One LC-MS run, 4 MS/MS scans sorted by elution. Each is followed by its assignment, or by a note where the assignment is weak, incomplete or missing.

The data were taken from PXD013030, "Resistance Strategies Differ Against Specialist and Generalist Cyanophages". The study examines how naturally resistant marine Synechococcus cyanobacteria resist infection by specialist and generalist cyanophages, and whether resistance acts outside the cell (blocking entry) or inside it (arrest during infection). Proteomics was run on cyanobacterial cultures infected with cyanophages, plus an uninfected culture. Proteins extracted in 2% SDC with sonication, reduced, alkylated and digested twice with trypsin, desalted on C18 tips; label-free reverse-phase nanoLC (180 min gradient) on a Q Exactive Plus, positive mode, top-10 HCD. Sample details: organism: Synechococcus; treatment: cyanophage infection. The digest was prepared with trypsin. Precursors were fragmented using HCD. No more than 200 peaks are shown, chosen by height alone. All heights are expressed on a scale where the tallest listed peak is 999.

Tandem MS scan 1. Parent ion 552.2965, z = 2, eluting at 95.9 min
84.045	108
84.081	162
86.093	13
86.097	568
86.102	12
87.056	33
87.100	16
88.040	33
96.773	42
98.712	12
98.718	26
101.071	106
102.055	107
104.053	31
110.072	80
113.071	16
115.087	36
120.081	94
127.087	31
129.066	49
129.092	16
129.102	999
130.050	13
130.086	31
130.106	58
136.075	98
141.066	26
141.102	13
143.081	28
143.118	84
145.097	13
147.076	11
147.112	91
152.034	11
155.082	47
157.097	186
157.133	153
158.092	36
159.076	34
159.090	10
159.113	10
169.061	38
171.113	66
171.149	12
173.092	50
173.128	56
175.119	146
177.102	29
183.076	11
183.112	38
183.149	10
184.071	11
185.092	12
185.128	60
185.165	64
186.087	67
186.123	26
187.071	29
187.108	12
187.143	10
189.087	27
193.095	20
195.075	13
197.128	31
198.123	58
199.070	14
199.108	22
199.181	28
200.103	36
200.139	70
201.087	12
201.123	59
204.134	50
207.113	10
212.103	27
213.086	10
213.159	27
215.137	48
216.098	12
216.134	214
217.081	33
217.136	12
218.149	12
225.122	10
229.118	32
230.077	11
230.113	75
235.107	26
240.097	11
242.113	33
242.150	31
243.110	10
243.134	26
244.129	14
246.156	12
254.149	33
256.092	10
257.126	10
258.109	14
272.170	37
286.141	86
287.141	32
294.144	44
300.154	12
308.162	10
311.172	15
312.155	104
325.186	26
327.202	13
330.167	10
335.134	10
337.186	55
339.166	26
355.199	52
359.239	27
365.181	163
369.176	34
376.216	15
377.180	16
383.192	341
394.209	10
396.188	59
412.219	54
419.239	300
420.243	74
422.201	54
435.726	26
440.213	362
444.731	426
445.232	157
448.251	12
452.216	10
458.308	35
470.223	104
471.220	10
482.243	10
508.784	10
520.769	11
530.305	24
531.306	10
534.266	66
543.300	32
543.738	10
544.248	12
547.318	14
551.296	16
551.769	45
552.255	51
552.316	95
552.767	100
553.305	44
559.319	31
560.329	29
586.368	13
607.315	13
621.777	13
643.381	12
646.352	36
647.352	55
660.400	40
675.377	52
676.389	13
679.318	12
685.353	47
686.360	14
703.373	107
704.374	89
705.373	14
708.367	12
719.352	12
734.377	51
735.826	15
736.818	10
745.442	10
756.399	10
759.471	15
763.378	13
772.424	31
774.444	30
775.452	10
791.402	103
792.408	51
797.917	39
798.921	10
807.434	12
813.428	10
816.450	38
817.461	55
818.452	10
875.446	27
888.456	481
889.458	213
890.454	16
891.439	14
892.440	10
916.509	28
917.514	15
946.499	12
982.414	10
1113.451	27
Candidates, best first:
#1 SKPGSIDPFR (prob. 99%)
Modified residues: none
Calculated monoisotopic mass: 1102.5771 Da
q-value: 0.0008
Stretches of unproven order: P8-F9
Matched peaks: 84.081: Imm-K-17 | 86.097: Imm-L/I | 87.100: Imm-L/I 13C | 88.040: Imm-D | 120.081: Imm-F | 158.092: y1-17 | 175.119: y1 | 198.123: b2-18 | 199.108: b2-17 | 216.134: b2 | 217.136: b2 13C | 242.113: internal PGS | 355.199: internal PGSI | 383.192: b8-17^2 | 419.239: y3 | 420.243: y3 13C | 435.726: y8-18^2 | 440.213: b5-17 | 444.731: y8^2 | 445.232: y8^2 13C | 470.223: internal PGSID | 508.784: y9^2 | 534.266: y4 | 647.352: y5 | 685.353: b7 | 686.360: b7 13C | 734.377: y6 | 791.402: y7 | 792.408: y7 13C | 888.456: y8 | 889.458: y8 13C | 890.454: y8 13C2

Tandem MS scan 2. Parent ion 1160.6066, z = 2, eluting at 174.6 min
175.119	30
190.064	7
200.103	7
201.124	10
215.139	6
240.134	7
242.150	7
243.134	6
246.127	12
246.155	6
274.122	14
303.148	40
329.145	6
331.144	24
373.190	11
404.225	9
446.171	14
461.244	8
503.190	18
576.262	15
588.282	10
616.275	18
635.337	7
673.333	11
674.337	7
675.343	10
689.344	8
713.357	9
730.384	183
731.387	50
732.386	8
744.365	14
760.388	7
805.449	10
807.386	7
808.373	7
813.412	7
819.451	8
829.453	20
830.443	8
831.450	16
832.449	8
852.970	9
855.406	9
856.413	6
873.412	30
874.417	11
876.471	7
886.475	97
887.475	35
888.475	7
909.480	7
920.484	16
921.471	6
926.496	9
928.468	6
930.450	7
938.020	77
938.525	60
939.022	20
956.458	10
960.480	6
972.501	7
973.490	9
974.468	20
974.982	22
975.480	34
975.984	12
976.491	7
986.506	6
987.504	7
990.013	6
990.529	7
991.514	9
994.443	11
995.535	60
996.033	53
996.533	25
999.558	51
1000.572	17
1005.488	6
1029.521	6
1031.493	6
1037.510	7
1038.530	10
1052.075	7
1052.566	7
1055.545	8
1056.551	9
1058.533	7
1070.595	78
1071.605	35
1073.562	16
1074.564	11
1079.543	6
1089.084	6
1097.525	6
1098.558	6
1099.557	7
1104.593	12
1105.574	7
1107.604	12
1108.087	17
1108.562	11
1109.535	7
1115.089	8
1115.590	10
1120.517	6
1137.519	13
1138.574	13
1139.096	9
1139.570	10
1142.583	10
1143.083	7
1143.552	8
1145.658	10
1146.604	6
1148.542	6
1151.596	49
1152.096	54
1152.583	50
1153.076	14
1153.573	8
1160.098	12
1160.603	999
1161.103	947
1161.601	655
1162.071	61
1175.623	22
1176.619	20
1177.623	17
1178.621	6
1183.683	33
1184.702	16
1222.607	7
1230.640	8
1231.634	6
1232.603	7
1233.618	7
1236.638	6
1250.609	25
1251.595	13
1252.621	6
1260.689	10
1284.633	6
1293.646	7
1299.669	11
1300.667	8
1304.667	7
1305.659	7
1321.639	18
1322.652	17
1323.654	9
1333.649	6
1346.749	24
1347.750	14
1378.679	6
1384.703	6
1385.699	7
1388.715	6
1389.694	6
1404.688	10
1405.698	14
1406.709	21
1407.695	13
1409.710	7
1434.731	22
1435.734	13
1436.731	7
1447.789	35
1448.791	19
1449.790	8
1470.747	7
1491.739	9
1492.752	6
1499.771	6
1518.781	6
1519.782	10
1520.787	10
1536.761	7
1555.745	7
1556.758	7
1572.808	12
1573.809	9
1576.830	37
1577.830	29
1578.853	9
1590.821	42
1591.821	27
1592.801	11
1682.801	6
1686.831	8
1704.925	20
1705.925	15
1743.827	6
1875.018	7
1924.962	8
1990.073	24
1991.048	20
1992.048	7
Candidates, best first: no reliable match

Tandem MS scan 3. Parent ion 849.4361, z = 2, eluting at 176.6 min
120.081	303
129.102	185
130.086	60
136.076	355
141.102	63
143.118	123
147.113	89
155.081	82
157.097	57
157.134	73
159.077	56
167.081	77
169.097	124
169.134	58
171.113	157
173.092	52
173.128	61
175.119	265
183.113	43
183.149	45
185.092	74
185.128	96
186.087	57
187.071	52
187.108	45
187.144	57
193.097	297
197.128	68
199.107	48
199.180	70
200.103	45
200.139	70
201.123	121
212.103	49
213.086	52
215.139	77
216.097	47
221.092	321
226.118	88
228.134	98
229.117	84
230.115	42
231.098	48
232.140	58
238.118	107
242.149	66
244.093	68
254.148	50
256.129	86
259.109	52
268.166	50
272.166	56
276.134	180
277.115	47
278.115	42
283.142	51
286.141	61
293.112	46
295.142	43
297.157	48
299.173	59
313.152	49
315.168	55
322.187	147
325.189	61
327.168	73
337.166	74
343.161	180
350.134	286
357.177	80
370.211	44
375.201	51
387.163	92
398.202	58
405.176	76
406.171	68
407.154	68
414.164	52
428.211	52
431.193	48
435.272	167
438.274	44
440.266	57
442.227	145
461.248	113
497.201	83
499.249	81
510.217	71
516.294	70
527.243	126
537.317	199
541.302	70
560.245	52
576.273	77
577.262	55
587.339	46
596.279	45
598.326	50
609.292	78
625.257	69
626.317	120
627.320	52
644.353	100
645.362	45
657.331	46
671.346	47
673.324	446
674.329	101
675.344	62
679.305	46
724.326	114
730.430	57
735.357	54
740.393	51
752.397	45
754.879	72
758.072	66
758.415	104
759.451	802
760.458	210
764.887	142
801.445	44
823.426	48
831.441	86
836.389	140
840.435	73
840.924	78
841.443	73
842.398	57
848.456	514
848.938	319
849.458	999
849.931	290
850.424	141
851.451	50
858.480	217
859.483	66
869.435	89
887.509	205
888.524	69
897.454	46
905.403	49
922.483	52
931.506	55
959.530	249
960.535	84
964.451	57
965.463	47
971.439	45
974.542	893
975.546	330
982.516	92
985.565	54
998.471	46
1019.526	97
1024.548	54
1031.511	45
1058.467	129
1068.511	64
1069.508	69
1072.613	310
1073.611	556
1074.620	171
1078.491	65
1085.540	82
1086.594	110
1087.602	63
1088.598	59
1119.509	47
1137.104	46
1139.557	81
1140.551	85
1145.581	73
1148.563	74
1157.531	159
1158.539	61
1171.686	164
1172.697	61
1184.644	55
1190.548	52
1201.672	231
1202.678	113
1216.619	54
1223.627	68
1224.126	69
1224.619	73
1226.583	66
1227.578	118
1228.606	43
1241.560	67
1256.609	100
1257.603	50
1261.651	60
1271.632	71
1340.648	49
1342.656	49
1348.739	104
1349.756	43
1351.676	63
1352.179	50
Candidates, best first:
#1 GYEFQVSQPQVIFR (prob. 99%)
Modified residues: none
Calculated monoisotopic mass: 1696.8573 Da
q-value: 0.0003
Stretches of unproven order: G1-Y2, P9-V11
Matched peaks: 120.081: Imm-F | 136.076: Imm-Y | 169.097: internal VS-18 | 175.119: y1 | 187.108: internal VS | 193.097: a2 | 200.139: internal QV-28 | 216.097: internal SQ | 221.092: b2 | 226.118: internal QP | 228.134: internal QV | 276.134: internal FQ | 293.112: internal YE | 295.142: internal SQP-18 | 297.157: internal QVS-18 | 313.152: internal SQP | 315.168: internal QVS | 322.187: y2 | 325.189: internal PQV | 350.134: b3 | 375.201: internal FQV | 387.163: internal EFQ-18 | 405.176: internal EFQ | 435.272: y3 | 438.274: internal PQVI | 497.201: b4 | 625.257: b5 | 724.326: b6 | 759.451: y6 | 760.458: y6 13C | 840.435: precursor-18^2 | 840.924: precursor-17^2 | 887.509: y7 | 974.542: y8 | 975.546: y8 13C | 1073.611: y9 | 1074.620: y9 13C | 1184.644: y10-17 | 1201.672: y10 | 1202.678: y10 13C | 1348.739: y11

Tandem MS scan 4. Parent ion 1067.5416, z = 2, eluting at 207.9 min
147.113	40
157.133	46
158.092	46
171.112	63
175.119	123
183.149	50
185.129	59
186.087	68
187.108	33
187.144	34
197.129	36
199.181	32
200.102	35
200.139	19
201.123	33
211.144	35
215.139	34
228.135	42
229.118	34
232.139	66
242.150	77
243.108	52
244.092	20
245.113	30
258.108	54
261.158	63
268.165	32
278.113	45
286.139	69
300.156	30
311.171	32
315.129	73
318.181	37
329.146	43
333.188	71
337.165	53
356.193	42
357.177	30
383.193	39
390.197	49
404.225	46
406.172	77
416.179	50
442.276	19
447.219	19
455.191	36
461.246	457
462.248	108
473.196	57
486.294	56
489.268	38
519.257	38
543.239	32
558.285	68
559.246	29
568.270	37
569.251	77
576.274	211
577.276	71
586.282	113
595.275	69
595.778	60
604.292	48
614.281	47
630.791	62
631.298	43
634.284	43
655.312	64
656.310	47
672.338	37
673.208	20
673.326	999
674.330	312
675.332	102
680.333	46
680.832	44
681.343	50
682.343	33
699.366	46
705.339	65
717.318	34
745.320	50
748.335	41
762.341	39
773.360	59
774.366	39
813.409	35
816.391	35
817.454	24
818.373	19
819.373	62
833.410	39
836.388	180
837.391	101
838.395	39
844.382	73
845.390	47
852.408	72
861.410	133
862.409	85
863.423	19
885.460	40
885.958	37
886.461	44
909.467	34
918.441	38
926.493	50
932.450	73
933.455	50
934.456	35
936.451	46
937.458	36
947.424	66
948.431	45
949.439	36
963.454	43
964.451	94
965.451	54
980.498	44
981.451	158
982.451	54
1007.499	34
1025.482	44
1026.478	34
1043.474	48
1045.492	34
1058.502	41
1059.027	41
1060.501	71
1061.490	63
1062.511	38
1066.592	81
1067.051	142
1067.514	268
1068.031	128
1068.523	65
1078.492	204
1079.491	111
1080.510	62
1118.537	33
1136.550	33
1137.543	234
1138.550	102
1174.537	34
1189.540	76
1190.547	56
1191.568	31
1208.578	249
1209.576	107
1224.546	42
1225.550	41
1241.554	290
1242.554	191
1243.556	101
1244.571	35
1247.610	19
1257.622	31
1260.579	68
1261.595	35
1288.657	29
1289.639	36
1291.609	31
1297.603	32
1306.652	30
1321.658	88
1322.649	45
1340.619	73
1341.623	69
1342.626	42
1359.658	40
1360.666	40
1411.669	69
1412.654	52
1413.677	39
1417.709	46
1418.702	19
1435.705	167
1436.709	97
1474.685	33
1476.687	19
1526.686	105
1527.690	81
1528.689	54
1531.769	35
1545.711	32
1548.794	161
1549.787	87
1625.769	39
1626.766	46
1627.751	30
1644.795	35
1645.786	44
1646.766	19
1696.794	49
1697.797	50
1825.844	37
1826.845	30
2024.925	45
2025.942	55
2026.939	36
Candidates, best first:
#1 NAETGIINLAGVEFTDVE[+57.0215]GK (prob. 50%)
#2 NAETGIINLAGVEFTDVEGK[+57.0215] (prob. 5%)
The site of the modification is ambiguous.
Matched peaks (first sequence): 147.113: y1 | 158.092: a2 | 186.087: b2 | 187.108: y2-17 | 228.135: internal AGV | 242.150: internal LAG | 286.139: internal GVE | 315.129: b3 | 356.193: internal NLAG | 357.177: internal AGVE | 390.197: y3 | 416.179: b4 | 455.191: b5-18 | 473.196: b5 | 489.268: y4 | 558.285: a6 | 568.270: b6-18 | 569.251: b6-17 | 586.282: b6 | 604.292: y5 | 699.366: b7 | 705.339: y6 | 813.409: b8 | 852.408: y7 | 909.467: b9-17 | 926.493: b9 | 980.498: b10-17 | 981.451: y8 | 982.451: y8 13C | 1059.027: precursor-17^2 | 1062.511: y9-18 | 1080.510: y9 | 1137.543: y10 | 1138.550: y10 13C | 1208.578: y11 | 1209.576: y11 13C | 1321.658: y12 | 1435.705: y13 | 1436.709: y13 13C | 1531.769: y14-17 | 1548.794: y14 | 1549.787: y14 13C